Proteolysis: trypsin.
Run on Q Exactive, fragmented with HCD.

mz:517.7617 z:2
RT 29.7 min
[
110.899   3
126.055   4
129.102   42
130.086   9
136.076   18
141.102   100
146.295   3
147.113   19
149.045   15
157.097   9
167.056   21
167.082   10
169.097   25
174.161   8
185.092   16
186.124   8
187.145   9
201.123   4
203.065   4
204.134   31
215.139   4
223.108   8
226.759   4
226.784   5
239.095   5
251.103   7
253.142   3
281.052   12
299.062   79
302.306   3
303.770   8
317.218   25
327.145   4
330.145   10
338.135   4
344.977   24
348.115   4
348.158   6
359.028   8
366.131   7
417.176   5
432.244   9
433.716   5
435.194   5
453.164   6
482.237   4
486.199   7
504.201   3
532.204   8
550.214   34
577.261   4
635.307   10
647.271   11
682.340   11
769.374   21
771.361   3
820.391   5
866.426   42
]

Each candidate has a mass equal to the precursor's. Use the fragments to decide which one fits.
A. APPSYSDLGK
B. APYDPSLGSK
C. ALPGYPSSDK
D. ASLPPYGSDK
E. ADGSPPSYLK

APPSYSDLGK, candidate A. b and y ions matched to peaks: 10 for A, 5 for B, 2 for C, 2 for D and 2 for E.

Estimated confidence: confident
Annotated peaks: 129.102 is y1-H2O; 130.086 is y1-NH3; 136.076 is Y immonium; 141.102 is a2; 147.113 is y1; 157.097 is int PS-CO; 167.082 is int PS-H2O; 169.097 is b2; 185.092 is int PS; 186.124 is y2-H2O; 203.065 is int SD; 204.134 is y2; 223.108 is int SY-CO; 251.103 is int SY; 317.218 is y3; 338.135 is int SYS; 366.131 is int YSD; 432.244 is y4; 433.716 is y8++; 453.164 is int SYSD; 482.237 is y9++; 550.214 is int PSYSD; 647.271 is int PPSYSD; 682.340 is y6; 769.374 is y7; 866.426 is y8